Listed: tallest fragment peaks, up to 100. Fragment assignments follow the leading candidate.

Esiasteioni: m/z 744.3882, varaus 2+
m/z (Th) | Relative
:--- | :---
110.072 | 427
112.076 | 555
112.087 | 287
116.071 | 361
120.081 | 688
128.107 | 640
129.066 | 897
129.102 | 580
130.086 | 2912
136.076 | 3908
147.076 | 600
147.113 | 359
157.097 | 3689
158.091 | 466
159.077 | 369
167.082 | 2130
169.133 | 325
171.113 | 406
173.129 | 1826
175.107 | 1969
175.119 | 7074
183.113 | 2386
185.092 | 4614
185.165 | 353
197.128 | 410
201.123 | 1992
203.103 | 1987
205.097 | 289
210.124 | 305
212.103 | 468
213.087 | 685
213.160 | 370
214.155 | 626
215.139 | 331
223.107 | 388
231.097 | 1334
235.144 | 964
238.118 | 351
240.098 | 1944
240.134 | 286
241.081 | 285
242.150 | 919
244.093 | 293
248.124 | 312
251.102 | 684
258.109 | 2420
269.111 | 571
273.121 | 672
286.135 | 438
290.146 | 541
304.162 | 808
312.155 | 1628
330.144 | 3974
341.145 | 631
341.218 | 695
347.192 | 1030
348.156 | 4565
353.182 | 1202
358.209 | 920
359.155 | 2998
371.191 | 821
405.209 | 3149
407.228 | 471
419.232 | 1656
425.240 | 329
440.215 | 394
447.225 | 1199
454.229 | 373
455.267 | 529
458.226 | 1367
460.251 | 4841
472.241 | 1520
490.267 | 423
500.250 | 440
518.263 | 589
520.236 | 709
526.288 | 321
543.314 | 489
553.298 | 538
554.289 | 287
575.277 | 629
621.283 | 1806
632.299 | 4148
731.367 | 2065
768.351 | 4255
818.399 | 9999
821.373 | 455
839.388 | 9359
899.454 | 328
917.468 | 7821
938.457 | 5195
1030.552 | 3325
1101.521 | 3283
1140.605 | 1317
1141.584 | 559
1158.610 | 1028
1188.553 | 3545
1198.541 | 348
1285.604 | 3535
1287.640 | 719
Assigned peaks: y1 175.119 | y2 290.146 | y4 460.251 | y5 575.277 | y6 632.299 | y7 731.367 | y8 818.399 | y9 917.468 | y10 1030.552 | y11 1158.610 | b2 201.123 | b4 458.226 | y1-NH3 158.091 | y2-NH3 273.121 | y9-H2O 899.454 | y11-H2O 1140.605 | y11-NH3 1141.584 | b2-H2O 183.113 | b3-H2O 312.155 | b4-H2O 440.215 | b5-H2O 553.298 | a2 173.129 | internal-GDA 244.093 | internal-TEQ-H2O 341.145 | internal-QLV 341.218 | internal-EQL-H2O 353.182 | internal-TEQ 359.155 | internal-EQL 371.191 | internal-TEQL 472.241 | imm(R-NH3) 112.087
Call: VTEQLVSVGDAVDR - secure
Formula: C62H106N18O24; Matched intensity: 40%; Bonds covered: 11 of 13; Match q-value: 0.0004; Observed mass: 1486.762 Da; Order taken from the database: V1-T2, A11-V12

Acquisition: The study's record names Spodoptera frugiperda and Trichoplusia ni. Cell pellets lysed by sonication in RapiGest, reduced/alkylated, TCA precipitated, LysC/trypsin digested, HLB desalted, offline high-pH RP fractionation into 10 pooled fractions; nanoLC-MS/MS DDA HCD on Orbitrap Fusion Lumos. Conditions of this sample: strain: Sf21; material: cells; extract: tryptic peptides, high pH reversed-phase prefractionated; method: MaxQuant Andromeda peak list, HCD FTMS. Peptides were generated by digestion with trypsin. Processing: isotope clusters collapsed and converted to charge 1; other peaks left as measured.